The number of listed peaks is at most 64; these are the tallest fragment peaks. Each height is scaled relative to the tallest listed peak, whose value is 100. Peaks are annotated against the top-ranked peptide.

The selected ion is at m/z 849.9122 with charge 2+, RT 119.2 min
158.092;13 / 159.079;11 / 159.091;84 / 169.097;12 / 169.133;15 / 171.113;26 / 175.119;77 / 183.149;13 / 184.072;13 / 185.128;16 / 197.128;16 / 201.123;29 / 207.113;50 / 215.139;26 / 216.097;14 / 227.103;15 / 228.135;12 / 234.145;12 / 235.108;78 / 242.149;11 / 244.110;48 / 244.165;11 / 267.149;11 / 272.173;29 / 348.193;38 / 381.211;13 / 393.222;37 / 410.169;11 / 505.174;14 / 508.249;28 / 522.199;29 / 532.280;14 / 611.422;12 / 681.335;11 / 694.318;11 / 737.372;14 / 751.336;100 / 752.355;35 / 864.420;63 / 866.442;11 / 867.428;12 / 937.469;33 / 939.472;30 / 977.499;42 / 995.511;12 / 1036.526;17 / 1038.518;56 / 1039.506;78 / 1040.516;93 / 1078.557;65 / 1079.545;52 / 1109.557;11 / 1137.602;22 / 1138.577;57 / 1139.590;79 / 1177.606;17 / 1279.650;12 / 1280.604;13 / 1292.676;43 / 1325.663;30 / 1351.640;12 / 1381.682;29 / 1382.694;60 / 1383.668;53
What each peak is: {"y1-NH3": 158.09, "Imm-W": 159.09, "y1": 175.12, "int IGA": 242.15, "b2": 244.11, "y3": 393.22, "y4": 508.25, "b4": 522.20, "y6": 694.32, "y7": 751.34, "y8": 864.42, "y9": 977.50, "y10": 1078.56, "y11": 1177.61}
Call: WGYDVTLIGADDFAR
Confidence in the match: 99%
Other possibilities: -
Mass error: +2.9 ppm
Explained intensity: 31%
From protein: Fructosyl-amino acid oxidase, putative (SPO1303, Q5LTV9)
Position in protein: 105-119
Taxon: Ruegeria pomeroyi
Neutral mass: 1697.810 Da
Order not fixed by the main ion series: W1-G2, Y3-D4, A10-D11, F13-A14

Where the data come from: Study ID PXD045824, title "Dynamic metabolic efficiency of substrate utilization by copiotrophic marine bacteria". Species listed for the study: Alteromonas macleodii and Ruegeria pomeroyi DSS-3. Digestion enzyme: trypsin. Source instrument: Orbitrap Fusion.